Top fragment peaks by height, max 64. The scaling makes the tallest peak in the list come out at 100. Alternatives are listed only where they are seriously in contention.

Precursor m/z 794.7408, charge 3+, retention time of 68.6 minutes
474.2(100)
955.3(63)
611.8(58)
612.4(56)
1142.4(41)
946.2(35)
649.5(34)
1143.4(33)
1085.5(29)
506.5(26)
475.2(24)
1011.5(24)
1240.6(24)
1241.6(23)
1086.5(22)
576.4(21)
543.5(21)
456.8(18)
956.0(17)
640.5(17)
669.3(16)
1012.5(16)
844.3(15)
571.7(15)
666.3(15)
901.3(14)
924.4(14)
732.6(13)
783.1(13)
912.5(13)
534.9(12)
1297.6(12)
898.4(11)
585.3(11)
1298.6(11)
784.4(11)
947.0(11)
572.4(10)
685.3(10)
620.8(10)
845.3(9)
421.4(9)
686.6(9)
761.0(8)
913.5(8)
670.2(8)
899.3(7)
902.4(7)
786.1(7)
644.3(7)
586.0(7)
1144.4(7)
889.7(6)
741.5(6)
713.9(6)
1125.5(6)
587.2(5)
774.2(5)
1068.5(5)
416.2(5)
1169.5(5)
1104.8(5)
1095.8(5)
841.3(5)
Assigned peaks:
474.2  y4+
644.3  y6+
844.3  y8+
901.3  y9+
1085.5  y11+
543.5  y11++
1142.4  y12+
571.7  y12++
416.2  b2+
685.3  b5+
841.3  b7+
421.4  b7++
912.5  b8+
456.8  b8++
1169.5  b11+
1240.6  b12+
620.8  b12++
1297.6  b13+
649.5  b13++
741.5  b15++
898.4  b19++
955.3  b20++
1104.8  b23++
1125.5  y12-NH3+
611.8  b12-H2O++
640.5  b13-H2O++
761.0  b16-H2O++
946.2  b20-H2O++
1011.5  b9+ or b21++
475.2  y4+ isotope
845.3  y8+ isotope
902.4  y9+ isotope
913.5  b8+ isotope
1086.5  y11+ isotope
1143.4  y12+ isotope
1241.6  b12+ isotope
1298.6  b13+ isotope
Suggested sequence: (tmt)-GEP(ox)GVVGAVGTAGPSGP(ox)SGLP(ox)GER
Match confidence: moderate, 70%
Measured neutral mass: 2381.201 Da

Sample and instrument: The specimen is from Homo sapiens. Digestion was done with trypsin. MS2 spectra: CID, acquired on Orbitrap Fusion. MS2 resolution: low (0.5 m/z tolerance).